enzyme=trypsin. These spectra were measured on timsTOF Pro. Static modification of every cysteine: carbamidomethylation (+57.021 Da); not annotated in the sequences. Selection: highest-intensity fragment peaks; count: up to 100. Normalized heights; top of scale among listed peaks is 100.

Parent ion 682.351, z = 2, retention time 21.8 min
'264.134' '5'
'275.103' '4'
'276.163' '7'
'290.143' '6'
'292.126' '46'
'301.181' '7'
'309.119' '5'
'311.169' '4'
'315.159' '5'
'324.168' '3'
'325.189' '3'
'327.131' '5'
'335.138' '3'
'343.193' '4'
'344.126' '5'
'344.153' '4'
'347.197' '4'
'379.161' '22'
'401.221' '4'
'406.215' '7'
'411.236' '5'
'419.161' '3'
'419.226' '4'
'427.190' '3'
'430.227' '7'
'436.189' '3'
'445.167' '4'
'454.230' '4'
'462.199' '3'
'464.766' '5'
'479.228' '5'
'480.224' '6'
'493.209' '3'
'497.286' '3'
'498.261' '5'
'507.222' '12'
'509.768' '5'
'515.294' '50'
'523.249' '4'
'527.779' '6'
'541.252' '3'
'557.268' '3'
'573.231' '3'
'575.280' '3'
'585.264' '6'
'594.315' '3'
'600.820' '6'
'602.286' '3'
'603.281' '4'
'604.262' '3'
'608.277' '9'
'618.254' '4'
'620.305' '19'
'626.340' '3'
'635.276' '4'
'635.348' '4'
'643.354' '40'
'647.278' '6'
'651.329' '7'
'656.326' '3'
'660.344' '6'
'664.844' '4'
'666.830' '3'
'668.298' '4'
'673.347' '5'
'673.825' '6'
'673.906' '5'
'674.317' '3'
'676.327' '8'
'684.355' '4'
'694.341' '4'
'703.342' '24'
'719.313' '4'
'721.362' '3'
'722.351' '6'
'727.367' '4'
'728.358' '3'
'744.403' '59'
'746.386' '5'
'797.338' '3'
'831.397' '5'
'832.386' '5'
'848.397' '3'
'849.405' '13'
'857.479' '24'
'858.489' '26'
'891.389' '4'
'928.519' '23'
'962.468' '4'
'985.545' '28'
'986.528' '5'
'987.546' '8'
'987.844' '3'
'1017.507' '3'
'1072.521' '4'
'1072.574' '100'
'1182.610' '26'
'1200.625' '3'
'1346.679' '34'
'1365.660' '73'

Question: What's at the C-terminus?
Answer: Arginine, written R.

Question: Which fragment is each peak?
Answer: 264.134 = a2 | 275.103 = b2-NH3 | 276.163 = y2 | 292.126 = b2 | 347.197 = y3 | 379.161 = b3 | 401.221 = y4-NH3 | 419.161 = b4-NH3 | 436.189 = b4 | 464.766 = y9²⁺ | 479.228 = a5 | 497.286 = y5-H2O | 498.261 = y5-NH3 | 507.222 = b5 | 515.294 = y5 | 527.779 = y11-H2O²⁺ | 600.820 = y12²⁺ | 602.286 = b6-H2O | 603.281 = b6-NH3 | 620.305 = b6 | 643.354 = y6 | 673.347 = prec-H2O²⁺ | 673.825 = prec-NH3²⁺ | 703.342 = b7-H2O | 721.362 = b7 | 727.367 = y7-NH3 | 744.403 = y7 | 831.397 = b8-H2O | 832.386 = b8-NH3 | 849.405 = b8 | 857.479 = y8 | 858.489 = y8 iso1 | 928.519 = y9 | 985.545 = y10 | 1017.507 = b10 | 1072.574 = y11 | 1182.610 = y12-H2O | 1200.625 = y12

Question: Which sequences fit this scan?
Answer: YQSGALTQPAATR 99%

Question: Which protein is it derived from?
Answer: Iron complex outermembrane recepter protein (SAMN05444388_101540, A0A1M5GRV9), residues 534 to 546.

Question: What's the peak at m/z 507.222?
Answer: mz=507.222; ion=b5; description=the first 5 residues (YQSGA), charge 1+

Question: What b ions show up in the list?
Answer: b2, b3, b4, b5, b6, b7, b8 and b10.